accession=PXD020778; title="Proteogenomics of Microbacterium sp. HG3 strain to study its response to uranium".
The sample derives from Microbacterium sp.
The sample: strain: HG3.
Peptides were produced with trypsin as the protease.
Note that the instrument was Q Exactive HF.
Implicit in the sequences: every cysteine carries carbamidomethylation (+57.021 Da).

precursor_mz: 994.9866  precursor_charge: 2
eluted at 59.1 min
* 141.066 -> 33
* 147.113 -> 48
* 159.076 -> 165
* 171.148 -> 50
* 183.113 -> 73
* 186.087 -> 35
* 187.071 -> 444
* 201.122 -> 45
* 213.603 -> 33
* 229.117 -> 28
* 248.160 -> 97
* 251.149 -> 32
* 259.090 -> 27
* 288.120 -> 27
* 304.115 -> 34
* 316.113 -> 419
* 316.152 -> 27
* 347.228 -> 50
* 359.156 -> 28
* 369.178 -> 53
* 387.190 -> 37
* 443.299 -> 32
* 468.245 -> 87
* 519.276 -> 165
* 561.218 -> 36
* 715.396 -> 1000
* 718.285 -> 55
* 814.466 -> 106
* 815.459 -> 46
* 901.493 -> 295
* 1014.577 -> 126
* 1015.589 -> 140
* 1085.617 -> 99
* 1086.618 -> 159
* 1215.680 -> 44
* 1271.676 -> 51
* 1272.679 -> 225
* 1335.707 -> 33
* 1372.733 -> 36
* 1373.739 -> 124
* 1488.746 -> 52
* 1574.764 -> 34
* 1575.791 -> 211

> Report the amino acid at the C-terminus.
K (lysine).

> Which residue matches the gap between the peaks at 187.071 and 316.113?
A difference of 129.042 is observed; it matches glutamate (E), residue mass 129.043.

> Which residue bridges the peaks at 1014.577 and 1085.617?
The observed gap, 71.040, agrees with the residue mass of alanine (A), 71.037.

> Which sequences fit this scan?
GQ[Deamidated]EVSDTGEAISVPVGDVTK, probability 0.95

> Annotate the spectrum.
{"y(1)": 147.113, "a(2)": 159.076, "IS-H2O internal": 183.113, "b(2)": 187.071, "IS internal": 201.122, "EV internal": 229.117, "y(2)": 248.160, "Q[Deamidated]E internal": 259.090, "a(3)": 288.120, "SDT internal": 304.115, "b(3)": 316.113, "EVS internal": 316.152, "y(3)": 347.228, "TGEA internal": 359.156, "PVGD internal": 369.178, "PVGDV internal": 468.245, "y(5)": 519.276, "y(7)": 715.396, "b(7)": 718.285, "y(8)": 814.466, "y(9)": 901.493, "y(10)": 1014.577, "y(10) M+1": 1015.589, "y(11)": 1085.617, "y(13)": 1271.676, "y(14)": 1372.733}

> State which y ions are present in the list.
y1, y2, y3, y5, y7, y8, y9, y10, y11, y13 and y14.

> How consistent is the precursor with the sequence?
The error is 0.0 ppm, given a calculated m/z of 994.9866.

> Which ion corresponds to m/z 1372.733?
That's y(14) at m/z 1372.733, in other words the last 14 residues (TGEAISVPVGDVTK), charge 1+.